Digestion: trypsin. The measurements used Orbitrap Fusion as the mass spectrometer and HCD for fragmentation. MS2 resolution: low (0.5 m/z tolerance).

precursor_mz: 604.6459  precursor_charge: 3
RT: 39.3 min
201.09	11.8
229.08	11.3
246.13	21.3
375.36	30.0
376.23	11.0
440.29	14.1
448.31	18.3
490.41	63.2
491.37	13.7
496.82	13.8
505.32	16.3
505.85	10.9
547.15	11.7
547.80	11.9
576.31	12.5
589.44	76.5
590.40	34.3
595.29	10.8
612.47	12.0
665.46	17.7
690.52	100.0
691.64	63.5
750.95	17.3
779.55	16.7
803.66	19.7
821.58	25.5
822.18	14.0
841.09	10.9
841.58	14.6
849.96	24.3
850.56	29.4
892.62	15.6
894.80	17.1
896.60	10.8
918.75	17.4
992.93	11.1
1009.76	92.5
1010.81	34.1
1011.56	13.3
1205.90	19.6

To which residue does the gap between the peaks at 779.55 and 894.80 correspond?
A difference of 115.25 is observed; it matches aspartate (D), residue mass 115.03.

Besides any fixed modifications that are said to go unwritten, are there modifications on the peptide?
No, none to report.

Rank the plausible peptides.
  LGIRPQNDDLTVDEAR, 99%

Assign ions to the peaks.
* 690.52 = y6
* 1009.76 = b9
* 589.44 = y5
* 490.41 = y4
* 590.40 = y5 iso1
* 1010.81 = b9 iso1
* 375.36 = y3
* 821.58 = y14++
* 849.96 = y15++
* 803.66 = y7
* 665.46 = b6
* 918.75 = y8
* 894.80 = b8
* 779.55 = b7
* 505.32 = b9++
* 440.29 = b4
* 491.37 = y4 iso1
* 612.47 = b11++
* 376.23 = y3 iso1
* 841.09 = y15-H2O++

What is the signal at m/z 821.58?
m/z 821.58 = y14++; the last 14 residues (IRPQNDDLTVDEAR), charge 2+.

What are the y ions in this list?
y3, y4, y5, y6, y7, y8, y14 and y15.

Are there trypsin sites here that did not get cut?
Zero missed sites.